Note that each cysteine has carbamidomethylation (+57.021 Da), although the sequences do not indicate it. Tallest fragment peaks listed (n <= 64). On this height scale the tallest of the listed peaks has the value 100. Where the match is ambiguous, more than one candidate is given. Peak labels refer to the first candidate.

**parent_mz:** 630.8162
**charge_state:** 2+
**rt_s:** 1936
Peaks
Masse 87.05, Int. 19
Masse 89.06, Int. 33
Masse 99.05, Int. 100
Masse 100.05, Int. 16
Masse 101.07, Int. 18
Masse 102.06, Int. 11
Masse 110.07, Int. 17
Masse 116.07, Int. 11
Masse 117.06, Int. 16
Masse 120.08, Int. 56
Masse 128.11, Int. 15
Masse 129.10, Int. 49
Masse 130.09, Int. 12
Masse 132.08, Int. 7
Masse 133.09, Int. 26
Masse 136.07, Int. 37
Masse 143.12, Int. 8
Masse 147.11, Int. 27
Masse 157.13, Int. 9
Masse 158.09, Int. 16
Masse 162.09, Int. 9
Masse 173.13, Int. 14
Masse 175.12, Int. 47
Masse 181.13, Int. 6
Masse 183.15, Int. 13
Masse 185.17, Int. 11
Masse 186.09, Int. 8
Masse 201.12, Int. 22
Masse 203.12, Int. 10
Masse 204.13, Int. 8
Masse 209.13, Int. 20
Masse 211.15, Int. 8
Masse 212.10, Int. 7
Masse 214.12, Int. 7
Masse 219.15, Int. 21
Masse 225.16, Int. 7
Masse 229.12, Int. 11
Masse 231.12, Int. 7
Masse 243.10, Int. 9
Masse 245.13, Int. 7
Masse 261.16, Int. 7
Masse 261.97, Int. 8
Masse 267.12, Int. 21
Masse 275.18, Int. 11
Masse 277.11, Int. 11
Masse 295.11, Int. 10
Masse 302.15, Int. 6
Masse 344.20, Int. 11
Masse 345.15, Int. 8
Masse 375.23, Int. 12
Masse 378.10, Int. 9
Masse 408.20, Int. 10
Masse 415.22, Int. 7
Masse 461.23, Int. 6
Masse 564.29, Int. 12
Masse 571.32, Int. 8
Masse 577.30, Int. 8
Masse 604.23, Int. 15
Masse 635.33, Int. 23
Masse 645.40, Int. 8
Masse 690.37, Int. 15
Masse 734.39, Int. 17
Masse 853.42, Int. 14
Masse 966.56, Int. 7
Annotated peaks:
* 175.12 = y1
* 375.23 = y3
* 577.30 = y5
* 690.37 = y6
* 295.11 = b2
* 408.20 = b3
* 158.09 = y1-NH3
* 245.13 = y2-NH3
* 344.20 = b3-CH4SO
* 267.12 = a2
* 120.08 = immonium F
* 136.07 = immonium Y
Leading candidate: M(+15.99)FLYLSDLSR
P(correct): 0.98
Other possibilities: none
Mods: oxidation on M1 | Error: -3.3 ppm | Intensity explained: 25% | Cleavages seen: 6 of 9 | Protein: SID1 transmembrane family member 1 (Sidt1, Q6AXF6) | Measured neutral mass: 1259.618 Da | Order not shown by the fragments: M1-F2, S6-D7, L8-S9

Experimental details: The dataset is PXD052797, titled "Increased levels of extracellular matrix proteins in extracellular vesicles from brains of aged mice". The sample derives from Mus musculus. Hemibrains collagenase-digested, differential centrifugation, sucrose gradient ultracentrifugation (EV fraction 2); 5 µg protein SDS-PAGE, three gel fractions per lane, trypsin digestion; LC-MS/MS on Q Exactive HF-X; spectral counting. Sample details: strain: C57BL/6J; material: brain extracellular vesicles. The peptides come from proteins digested with trypsin.